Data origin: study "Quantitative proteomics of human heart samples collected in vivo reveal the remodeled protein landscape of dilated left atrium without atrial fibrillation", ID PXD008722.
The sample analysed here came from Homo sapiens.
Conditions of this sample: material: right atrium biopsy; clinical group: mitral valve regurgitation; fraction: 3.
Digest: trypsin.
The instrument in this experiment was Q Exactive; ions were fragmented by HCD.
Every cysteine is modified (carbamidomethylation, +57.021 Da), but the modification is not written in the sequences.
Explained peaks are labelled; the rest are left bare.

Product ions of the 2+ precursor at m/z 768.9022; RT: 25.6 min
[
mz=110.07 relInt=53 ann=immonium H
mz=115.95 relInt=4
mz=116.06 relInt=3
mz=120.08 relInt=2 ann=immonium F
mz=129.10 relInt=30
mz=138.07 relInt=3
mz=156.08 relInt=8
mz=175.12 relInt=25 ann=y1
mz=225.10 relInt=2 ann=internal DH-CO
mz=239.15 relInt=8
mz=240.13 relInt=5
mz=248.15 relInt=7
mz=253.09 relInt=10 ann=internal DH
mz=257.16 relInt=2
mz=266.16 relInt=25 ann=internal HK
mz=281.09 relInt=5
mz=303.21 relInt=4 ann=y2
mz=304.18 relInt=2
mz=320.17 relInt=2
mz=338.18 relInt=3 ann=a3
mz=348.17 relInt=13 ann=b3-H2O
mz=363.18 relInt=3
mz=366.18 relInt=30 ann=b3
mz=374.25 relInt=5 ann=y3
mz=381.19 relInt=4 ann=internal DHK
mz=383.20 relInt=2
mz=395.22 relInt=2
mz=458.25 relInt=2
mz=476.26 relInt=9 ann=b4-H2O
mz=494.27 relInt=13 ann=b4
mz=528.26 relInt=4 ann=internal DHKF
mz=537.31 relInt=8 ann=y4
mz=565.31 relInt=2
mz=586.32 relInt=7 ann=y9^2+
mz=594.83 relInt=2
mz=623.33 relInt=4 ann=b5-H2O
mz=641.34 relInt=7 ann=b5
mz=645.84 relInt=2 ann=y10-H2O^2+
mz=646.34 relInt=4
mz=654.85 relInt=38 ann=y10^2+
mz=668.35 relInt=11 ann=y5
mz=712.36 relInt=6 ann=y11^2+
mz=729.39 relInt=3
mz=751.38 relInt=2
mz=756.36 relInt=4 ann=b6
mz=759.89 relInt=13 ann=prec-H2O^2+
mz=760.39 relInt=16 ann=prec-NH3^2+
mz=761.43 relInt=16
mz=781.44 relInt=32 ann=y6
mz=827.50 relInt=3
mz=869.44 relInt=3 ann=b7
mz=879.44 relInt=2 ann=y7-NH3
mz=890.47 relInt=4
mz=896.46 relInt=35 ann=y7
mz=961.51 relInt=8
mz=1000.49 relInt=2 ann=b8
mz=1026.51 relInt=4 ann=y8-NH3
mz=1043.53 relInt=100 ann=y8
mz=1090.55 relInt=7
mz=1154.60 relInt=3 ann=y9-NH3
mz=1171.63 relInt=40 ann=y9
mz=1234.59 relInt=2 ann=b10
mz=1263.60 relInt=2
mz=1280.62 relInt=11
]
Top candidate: LDHKFDLMYAKR (secure)
Modified residues: none; Elemental formula: C70H109N19O18S; Calculated mass: 1535.7919 Da; Explained intensity: 78%; Bonds covered: 11 of 11; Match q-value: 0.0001; Measured neutral mass: 1535.790 Da; Order not shown by the fragments: none